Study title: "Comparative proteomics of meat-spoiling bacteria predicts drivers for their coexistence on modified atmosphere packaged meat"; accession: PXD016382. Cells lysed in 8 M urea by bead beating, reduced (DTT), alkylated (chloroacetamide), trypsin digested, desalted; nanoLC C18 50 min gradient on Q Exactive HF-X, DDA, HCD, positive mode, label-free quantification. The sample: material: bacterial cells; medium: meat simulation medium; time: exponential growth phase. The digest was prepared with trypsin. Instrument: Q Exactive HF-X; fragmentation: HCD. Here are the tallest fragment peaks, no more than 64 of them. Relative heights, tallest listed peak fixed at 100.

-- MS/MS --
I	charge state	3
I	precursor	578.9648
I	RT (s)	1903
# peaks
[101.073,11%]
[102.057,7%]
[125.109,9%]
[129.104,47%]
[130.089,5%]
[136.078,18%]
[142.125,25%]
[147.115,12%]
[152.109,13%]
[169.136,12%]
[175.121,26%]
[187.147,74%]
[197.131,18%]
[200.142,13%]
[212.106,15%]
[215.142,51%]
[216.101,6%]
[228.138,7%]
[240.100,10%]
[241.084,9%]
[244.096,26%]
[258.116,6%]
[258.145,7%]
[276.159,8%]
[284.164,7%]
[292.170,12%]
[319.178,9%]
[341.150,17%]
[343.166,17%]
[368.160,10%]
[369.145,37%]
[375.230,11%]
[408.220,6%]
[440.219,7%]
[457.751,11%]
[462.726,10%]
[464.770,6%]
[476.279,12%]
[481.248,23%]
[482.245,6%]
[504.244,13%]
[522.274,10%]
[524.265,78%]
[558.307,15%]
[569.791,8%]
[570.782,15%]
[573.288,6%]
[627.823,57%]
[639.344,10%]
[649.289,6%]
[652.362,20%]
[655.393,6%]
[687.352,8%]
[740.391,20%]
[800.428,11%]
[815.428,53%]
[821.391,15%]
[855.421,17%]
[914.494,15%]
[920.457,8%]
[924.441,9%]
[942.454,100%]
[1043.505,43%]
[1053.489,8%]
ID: unknown
Neutral mass: 1733.873 Da